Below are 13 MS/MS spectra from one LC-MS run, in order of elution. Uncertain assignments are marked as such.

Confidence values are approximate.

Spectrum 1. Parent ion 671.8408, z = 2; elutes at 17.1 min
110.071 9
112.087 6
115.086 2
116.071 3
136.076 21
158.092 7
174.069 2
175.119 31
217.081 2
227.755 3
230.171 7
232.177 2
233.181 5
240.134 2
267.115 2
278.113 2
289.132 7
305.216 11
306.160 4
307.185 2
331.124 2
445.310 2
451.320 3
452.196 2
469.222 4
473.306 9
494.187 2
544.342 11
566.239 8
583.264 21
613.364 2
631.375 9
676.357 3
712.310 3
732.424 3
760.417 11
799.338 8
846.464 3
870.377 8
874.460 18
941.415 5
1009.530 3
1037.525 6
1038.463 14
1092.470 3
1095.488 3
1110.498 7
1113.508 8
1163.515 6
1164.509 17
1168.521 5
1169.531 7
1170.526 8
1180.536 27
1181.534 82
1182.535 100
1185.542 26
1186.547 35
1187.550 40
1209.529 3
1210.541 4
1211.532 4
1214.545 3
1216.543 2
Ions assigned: R-NH3 immonium (112.087) | Y immonium (136.076) | y1-NH3 (158.092) | y1 (175.119) | y2-NH3 (289.132) | whole tag (305.216) | y2 (306.160) | int(SEN) (331.124) | a2 (445.310) | y3-NH3 (452.196) | y3 (469.222) | b2 (473.306) | int(SENY) (494.187) | b3 (544.342) | y4-NH3 (566.239) | y4 (583.264) | b4-H2O (613.364) | b4 (631.375) | y5 (712.310) | a5 (732.424) | b5 (760.417) | y6 (799.338) | a6 (846.464) | y7 (870.377) | b6 (874.460) | y8 (941.415) | a7 (1009.530) | b7 (1037.525)
Possible sequences:
* (+304.21)-PAASENYMR (secure)
Modifications: a TMTpro tag on the N-terminus
Elemental formula: C51[13C]7H92N14[15N]2O18S
Stretches of unproven order: none

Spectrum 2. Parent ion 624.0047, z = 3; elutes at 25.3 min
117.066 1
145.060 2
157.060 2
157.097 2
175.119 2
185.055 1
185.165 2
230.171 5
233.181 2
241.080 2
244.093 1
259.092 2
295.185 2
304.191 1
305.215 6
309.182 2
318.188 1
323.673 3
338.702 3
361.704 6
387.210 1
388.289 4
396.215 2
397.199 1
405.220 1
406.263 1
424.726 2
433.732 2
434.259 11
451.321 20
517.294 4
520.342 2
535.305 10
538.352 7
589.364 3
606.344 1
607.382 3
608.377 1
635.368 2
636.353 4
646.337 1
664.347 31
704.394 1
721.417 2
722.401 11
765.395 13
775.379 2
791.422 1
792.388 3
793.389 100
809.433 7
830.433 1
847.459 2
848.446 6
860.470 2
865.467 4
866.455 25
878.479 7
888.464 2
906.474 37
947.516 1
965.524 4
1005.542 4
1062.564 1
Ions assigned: int(GS-CO) (117.066) | int(GS) (145.060) | int(S(-18.01)S) (157.060) | int(VG) (157.097) | int(EE-H2O) (241.080) | int(EE) (259.092) | y3-H2O++ (295.185) | y3++ (304.191) | whole tag (305.215) | y5-NH3++ (396.215) | a1 (406.263) | y6-NH3++ (424.726) | b1 (434.259) | y1 (451.321) | b2-H2O (517.294) | y2-H2O (520.342) | b2 (535.305) | y2 (538.352) | y3-H2O (589.364) | a3 (636.353) | b3-H2O (646.337) | b3 (664.347) | y4-NH3 (704.394) | y4 (721.417) | a4 (765.395) | b4-H2O (775.379) | y5-NH3 (791.422) | b4 (793.389) | y6-H2O (847.459) | y6-NH3 (848.446) | y6 (865.467) | a5 (878.479) | b5-H2O (888.464) | b5 (906.474) | y7-NH3 (947.516) | b6 (1005.542) | b7 (1062.564)
Possible sequences:
* (+304.21)-ETEELVGSNS(-18.01)SK(+304.21) (probable)
Modifications: a TMTpro tag on the N-terminus, dehydration on S10 and a TMTpro tag on K12
Elemental formula: C67[13C]14H134N16[15N]4O29
Stretches of unproven order: none

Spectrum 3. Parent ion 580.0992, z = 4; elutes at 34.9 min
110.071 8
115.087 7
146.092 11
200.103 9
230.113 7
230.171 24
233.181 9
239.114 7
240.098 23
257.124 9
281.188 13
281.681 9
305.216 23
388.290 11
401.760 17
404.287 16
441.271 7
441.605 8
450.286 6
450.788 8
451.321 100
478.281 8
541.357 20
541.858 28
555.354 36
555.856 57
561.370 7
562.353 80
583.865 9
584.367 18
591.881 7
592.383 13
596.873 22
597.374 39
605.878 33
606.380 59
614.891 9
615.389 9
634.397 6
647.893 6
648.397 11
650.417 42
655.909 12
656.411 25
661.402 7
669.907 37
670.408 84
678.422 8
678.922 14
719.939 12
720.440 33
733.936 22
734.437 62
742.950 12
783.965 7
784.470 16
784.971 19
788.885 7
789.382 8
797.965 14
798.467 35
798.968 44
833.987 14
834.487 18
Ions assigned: y2-NH3++ (281.681) | whole tag (305.216) | b4++ (401.760) | b1 (404.287) | b5++ (450.286) | b5++ iso1 (450.788) | y1 (451.321) | b7++ (555.354) | b7++ iso1 (555.856) | y2-H2O (561.370) | y2-NH3 (562.353) | b8-H2O++ (596.873) | b8-H2O++ iso1 (597.374) | b8++ (605.878) | b8++ iso1 (606.380) | y3 (650.417) | b9++ (669.907) | b9++ iso1 (670.408) | b10++ (733.936) | b10++ iso1 (734.437) | b11++ (797.965) | b11++ iso1 (798.467) | b11++ iso2 (798.968)
Possible sequences:
* (+304.21)-VIERPPLTQQQAAQK(+304.21) with an M+2 precursor (secure)
Modifications: a TMTpro tag on the N-terminus and a TMTpro tag on K15
Elemental formula: C90[13C]14H177N25[15N]4O29
Stretches of unproven order: I2-R4, P6-L7, A13-Q14

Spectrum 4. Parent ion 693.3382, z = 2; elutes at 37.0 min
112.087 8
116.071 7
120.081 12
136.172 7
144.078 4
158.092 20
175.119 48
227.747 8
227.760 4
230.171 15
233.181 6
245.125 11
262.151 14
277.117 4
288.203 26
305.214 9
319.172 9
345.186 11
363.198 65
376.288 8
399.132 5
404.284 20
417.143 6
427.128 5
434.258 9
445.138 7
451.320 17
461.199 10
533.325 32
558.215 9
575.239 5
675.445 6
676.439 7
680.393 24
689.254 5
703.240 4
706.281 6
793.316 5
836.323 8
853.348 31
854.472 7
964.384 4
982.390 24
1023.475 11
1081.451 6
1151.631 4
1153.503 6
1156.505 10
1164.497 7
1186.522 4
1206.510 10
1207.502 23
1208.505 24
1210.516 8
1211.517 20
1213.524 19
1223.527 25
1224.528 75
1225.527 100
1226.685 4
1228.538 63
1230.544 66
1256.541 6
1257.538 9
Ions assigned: R-NH3 immonium (112.087) | F immonium (120.081) | y1-NH3 (158.092) | y1 (175.119) | y2-NH3 (245.125) | y2 (262.151) | whole tag (305.214) | y3-H2O (345.186) | y3 (363.198) | a1 (376.288) | b1 (404.284) | int(MD(-18.01)DT) (445.138) | y4-NH3 (461.199) | b2 (533.325) | y5-NH3 (558.215) | y5 (575.239) | b3 (680.393) | y6-NH3 (689.254) | y6 (706.281) | y7-NH3 (836.323) | y7 (853.348) | y8-H2O (964.384) | y8 (982.390) | b6 (1023.475)
Possible sequences:
* (+304.21)-VEFMD(-18.01)DTSR (favoured)
* (+304.21)-VEFMDD(-18.01)TSR (outside chance)

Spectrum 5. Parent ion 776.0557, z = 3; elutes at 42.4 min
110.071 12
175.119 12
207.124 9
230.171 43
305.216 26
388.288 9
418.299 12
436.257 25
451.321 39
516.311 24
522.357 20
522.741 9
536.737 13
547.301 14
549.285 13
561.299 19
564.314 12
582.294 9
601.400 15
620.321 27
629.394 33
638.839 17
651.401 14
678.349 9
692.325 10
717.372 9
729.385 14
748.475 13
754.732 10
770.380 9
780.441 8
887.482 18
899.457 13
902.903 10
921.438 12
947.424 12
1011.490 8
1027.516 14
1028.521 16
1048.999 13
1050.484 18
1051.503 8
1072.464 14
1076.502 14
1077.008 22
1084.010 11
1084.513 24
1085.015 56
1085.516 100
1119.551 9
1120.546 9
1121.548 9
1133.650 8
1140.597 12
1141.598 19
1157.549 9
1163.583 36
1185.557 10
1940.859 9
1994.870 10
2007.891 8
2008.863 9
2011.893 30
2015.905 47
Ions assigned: whole tag (305.216) | b1 (436.257) | y1 (451.321) | y2 (522.357) | b2 (564.314) | y3 (651.401) | b3 (678.349) | precursor-NH3+++ (770.380) | y4 (780.441) | b5 (921.438) | y6-NH3 (1027.516) | y6-NH3 iso1 (1028.521) | b6 (1072.464) | y7 (1141.598) | a7 (1157.549) | precursor++ (1163.583) | b7 (1185.557)
Possible sequences:
* (+304.21)-MQNNEELPTYEEAK(+304.21) + a sodium ion in place of a proton (+21.982 Da) (site open) (probable)

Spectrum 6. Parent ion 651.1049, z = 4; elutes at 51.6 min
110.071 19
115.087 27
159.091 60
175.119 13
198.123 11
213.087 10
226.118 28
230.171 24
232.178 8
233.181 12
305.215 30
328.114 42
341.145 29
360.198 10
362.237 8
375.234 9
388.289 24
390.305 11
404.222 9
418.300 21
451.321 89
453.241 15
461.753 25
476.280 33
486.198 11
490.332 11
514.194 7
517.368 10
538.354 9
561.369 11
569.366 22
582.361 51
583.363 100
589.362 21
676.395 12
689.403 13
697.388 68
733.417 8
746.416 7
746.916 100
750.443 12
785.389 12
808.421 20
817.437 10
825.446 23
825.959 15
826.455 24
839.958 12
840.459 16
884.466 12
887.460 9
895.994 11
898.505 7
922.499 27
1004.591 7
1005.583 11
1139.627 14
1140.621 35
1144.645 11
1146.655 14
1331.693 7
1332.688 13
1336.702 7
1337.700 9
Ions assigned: W immonium (159.091) | int(PQ-CO) (198.123) | int(PD) (213.087) | int(PQ) (226.118) | whole tag (305.215) | int(PDD) (328.114) | int(PQD) (341.145) | b1 (362.237) | y4-H2O++ (404.222) | y1 (451.321) | y5-NH3++ (453.241) | y5++ (461.753) | b2 (476.280) | int(GK(+304.21)) (490.332) | int(PDDW) (514.194) | a3 (561.369) | y2 (582.361) | b6++ (583.363) | b3 (589.362) | b4 (676.395) | b8++ (689.403) | y3 (697.388) | b5 (733.417) | b9++ (746.916) | y4-NH3 (808.421) | y4 (825.446) | y4 iso1 (826.455) | b10++ (839.958) | b10++ iso1 (840.459) | y5 (922.499)
Possible sequences:
* (+304.21)-GNLSGK(+304.21)PDDWPQDMK(+304.21) with an M+1 precursor (secure)
Modifications: a TMTpro tag on the N-terminus, a TMTpro tag on K6 and a TMTpro tag on K15
Elemental formula: C96[13C]21H185N23[15N]6O34S
Stretches of unproven order: P7-D8

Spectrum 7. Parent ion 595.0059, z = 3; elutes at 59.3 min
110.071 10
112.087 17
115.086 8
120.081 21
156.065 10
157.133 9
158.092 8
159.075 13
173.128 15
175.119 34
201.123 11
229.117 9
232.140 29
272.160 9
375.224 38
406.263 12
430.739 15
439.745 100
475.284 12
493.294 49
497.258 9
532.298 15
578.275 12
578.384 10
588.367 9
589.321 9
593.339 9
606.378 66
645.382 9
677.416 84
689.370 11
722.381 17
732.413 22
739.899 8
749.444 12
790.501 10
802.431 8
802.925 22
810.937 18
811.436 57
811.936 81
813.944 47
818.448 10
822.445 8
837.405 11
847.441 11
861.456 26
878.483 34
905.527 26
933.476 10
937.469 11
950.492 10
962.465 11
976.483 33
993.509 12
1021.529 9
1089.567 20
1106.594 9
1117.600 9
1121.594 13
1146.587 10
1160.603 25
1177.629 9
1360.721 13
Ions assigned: R-NH3 immonium (112.087) | F immonium (120.081) | y1-NH3 (158.092) | int(SL-CO) (173.128) | y1 (175.119) | int(SL) (201.123) | int(LD) (229.117) | y2 (232.140) | int(SLA) (272.160) | y6++ (375.224) | b1 (406.263) | y7-H2O++ (430.739) | y7++ (439.745) | b2-H2O (475.284) | b2 (493.294) | y8++ (497.258) | y4-NH3 (532.298) | a3 (578.384) | b3-H2O (588.367) | y10++ (589.321) | b3 (606.378) | y5-NH3 (645.382) | b4 (677.416) | y12++ (689.370) | y6-NH3 (732.413) | y6 (749.444) | b5 (790.501) | y7-NH3 (861.456) | y7 (878.483) | b6 (905.527) | y8-NH3 (976.483) | y8 (993.509) | y9-NH3 (1089.567) | y9 (1106.594) | b8 (1121.594) | y10-NH3 (1160.603) | y10 (1177.629) | y12-NH3 (1360.721)
Possible sequences:
* (+304.21)-TSLALDESLFR(+14.02)GR (probable)
Modifications: a TMTpro tag on the N-terminus and methylation on R11
Elemental formula: C72[13C]7H132N20[15N]2O24
Stretches of unproven order: L9-R11

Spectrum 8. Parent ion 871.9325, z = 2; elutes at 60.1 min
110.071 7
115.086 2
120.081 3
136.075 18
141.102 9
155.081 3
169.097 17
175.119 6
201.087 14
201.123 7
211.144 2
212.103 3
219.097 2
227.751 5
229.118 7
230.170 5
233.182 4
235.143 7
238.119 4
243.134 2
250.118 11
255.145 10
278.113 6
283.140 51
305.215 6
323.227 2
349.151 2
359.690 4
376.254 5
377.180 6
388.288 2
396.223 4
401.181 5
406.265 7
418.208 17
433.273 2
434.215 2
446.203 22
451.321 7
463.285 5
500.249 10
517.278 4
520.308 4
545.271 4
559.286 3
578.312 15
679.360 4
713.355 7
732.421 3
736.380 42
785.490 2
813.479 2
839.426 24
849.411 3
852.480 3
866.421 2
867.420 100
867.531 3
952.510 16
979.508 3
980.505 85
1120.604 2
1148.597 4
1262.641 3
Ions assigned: Y immonium (136.075) | int(PA-CO) (141.102) | int(PA) (169.097) | y2-H2O (201.087) | int(VE-CO) (201.123) | int(LP) (211.144) | y2 (219.097) | int(VE) (229.118) | int(NY-CO) (250.118) | int(NY) (278.113) | int(PAN) (283.140) | whole tag (305.215) | int(ANY) (349.151) | int(NYV) (377.180) | int(LPAN) (396.223) | b1 (406.265) | int(PANY) (446.203) | b2 (463.285) | int(PANYV) (545.271) | b3 (578.312) | b4 (679.360) | b5 (736.380) | a6 (839.426) | b6-H2O (849.411) | b6 (867.420) | a7 (952.510) | b7 (980.505) | a9 (1120.604) | b9 (1148.597) | b10 (1262.641)
Possible sequences:
* (+304.21)-TGDTGMLPANYVEA (secure)
Modifications: a TMTpro tag on the N-terminus
Elemental formula: C69[13C]7H120N16[15N]2O26S
Specificity: one end was not made by the enzyme
Stretches of unproven order: P8-A9, Y11-V12, E13-A14

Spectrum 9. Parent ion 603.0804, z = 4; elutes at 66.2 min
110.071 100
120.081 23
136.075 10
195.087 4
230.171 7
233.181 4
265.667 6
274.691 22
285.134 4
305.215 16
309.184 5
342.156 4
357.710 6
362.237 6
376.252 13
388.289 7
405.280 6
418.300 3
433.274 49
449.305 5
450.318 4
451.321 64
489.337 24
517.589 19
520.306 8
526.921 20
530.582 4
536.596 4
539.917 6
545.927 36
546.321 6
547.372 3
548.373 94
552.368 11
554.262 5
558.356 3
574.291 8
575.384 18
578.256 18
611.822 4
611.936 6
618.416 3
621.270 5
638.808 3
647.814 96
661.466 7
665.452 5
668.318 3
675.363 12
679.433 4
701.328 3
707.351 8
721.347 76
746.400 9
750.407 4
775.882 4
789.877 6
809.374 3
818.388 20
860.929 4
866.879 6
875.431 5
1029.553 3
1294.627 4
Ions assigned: H immonium (110.071) | F immonium (120.081) | int(HG) (195.087) | y2++ (274.691) | int(FH) (285.134) | whole tag (305.215) | int(FHG) (342.156) | b1 (362.237) | a2 (405.280) | b2 (433.274) | y1 (451.321) | y2 (548.373) | y7++ (558.356) | y3 (661.466) | b12++ (789.877) | b13-H2O++ (809.374) | b13++ (818.388) | b10 (1294.627)
Possible sequences:
* (+304.21)-GAPPSSNIEDFHGLLPK(+304.21) + a sodium ion in place of a proton (+21.982 Da) (site open) (probable)

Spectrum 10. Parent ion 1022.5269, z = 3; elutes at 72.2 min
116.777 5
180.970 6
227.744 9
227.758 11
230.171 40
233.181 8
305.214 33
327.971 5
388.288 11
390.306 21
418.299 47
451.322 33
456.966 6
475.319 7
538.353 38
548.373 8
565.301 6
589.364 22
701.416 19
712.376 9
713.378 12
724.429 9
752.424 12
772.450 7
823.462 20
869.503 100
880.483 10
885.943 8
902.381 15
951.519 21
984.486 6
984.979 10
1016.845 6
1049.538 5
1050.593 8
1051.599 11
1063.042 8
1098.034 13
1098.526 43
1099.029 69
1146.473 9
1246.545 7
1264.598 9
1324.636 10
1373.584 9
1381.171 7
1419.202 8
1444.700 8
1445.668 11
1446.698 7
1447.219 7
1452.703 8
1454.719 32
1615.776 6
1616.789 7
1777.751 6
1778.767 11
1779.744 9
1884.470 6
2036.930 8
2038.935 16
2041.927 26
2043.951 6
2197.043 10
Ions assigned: whole tag (305.214) | a1 (390.306) | b1 (418.299) | y1 (451.322) | b2 (475.319) | y2 (538.353) | b3 (589.364) | y3 (701.416) | a4 (724.429) | b4 (752.424) | y4 (772.450) | b5 (823.462) | y5 (869.503) | b6 (880.483) | b7 (951.519) | b16++ (984.979) | precursor-NH3+++ (1016.845) | b8 (1050.593) | b18++ (1099.029) | b21++ (1264.598) | y22++ (1324.636) | b18 (2197.043)
Possible sequences:
* (+304.21)-LGNYAGAVQDCERAICIDPAYSK(+304.21) (secure)
Modifications: a TMTpro tag on the N-terminus and a TMTpro tag on K23
Elemental formula: C121[13C]14H215N31[15N]4O41S2
Stretches of unproven order: Q9-C16, I17-D18

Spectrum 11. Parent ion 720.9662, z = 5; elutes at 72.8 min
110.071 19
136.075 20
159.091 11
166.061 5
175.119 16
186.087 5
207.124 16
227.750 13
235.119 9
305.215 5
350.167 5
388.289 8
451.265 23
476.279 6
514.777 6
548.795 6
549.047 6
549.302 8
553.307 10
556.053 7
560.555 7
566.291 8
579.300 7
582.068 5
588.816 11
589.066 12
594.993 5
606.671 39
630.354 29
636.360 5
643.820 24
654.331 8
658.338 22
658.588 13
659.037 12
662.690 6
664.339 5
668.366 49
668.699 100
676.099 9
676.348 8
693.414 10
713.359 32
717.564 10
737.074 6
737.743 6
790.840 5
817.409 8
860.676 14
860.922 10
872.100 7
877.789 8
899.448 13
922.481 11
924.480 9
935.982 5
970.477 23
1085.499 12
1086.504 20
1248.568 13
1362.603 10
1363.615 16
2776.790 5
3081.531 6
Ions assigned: H immonium (110.071) | Y immonium (136.075) | W immonium (159.091) | y1 (175.119) | int(AN) (186.087) | int(PH-CO) (207.124) | int(PH) (235.119) | whole tag (305.215) | y3 (451.265) | b5++ (514.777) | y4 (566.291) | b6++ (579.300) | b9+++ (606.671) | b10+++ (630.354) | b7++ (643.820) | b11+++ (668.366) | b11+++ iso1 (668.699) | y5 (713.359) | y6 (899.448) | y7 (970.477) | y8 (1085.499) | y8 iso1 (1086.504) | y9 (1248.568) | y10 (1362.603) | y10 iso1 (1363.615)
Possible sequences:
* (+304.21)-RFQYEEEVK(+304.21)ANPHNYDAWFDYLR with an M+2 precursor (favoured)
* (+304.21)-RFQYEEEVK(+304.21)AN(+0.98)PHNYDAWFDYLR with an M+1 precursor (outside chance)
* (+304.21)-RFQYEEEVK(+304.21)ANPHN(+0.98)YDAWFDYLR with an M+1 precursor (outside chance)

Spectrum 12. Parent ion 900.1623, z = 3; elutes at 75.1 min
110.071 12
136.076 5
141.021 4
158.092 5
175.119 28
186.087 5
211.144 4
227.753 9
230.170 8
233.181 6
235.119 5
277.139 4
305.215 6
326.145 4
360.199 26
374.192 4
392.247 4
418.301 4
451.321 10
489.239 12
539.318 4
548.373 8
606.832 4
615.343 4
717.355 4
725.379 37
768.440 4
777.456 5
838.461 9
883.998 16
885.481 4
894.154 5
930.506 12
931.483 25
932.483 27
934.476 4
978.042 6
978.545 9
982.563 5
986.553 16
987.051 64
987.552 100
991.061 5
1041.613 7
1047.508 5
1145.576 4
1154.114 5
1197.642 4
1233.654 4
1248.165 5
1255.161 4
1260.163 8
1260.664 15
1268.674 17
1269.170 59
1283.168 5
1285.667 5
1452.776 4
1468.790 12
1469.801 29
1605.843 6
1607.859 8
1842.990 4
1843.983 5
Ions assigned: H immonium (110.071) | y1-NH3 (158.092) | y1 (175.119) | whole tag (305.215) | y3 (360.199) | b1 (392.247) | y4 (489.239) | b2 (539.318) | y6 (717.355) | b4 (725.379) | b5 (838.461) | y8 (931.483) | y8 iso1 (932.483) | y17-NH3++ (978.042) | y17-NH3++ iso1 (978.545) | y17++ (986.553) | y17++ iso1 (987.051) | y17++ iso2 (987.552) | y10 (1145.576) | b19++ (1197.642) | y13 (1468.790) | y13 iso1 (1469.801) | y14-NH3 (1607.859)
Possible sequences:
* (+304.21)-SFADLPHRPLLVDLTVEEGQR with an M+2 precursor (secure)
Modifications: a TMTpro tag on the N-terminus
Elemental formula: C114[13C]7H195N31[15N]2O36
Stretches of unproven order: A3-D4, P6-R8, P9-L11, V12-D13, L14-T15, V16-E17

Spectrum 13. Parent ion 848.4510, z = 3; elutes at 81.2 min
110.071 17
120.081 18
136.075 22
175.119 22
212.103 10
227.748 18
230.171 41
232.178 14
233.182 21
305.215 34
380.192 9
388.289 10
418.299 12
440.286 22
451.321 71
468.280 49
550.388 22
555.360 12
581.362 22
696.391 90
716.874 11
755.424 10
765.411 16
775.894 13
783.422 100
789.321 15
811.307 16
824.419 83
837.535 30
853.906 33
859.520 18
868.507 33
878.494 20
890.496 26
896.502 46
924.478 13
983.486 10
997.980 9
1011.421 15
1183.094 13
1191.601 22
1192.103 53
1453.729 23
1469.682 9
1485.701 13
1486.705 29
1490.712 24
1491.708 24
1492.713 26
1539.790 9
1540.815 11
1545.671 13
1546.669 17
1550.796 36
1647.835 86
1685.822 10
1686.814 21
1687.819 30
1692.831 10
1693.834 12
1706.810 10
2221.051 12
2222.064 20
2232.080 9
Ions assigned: Y immonium (136.075) | whole tag (305.215) | int(PPGQ) (380.192) | a1 (440.286) | y1 (451.321) | b1 (468.280) | y2 (550.388) | b2 (581.362) | b3 (696.391) | a4 (755.424) | b4-H2O (765.411) | y11++ (775.894) | b4 (783.422) | y12++ (824.419) | y5 (837.535) | a5 (868.507) | b5-H2O (878.494) | b5 (896.502) | y14++ (924.478) | y10 (1453.729) | y11 (1550.796) | y12 (1647.835) | b12 (1706.810)
Possible sequences:
* (+304.21)-YLDSIPPGQYMDSSLVK(+304.21) + a sodium ion in place of a proton (+21.982 Da) (site open) (probable)

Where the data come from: The sample is from Homo sapiens. Recorded for this sample: material: cells. Cleavage enzyme: trypsin. The data were collected using HCD fragmentation.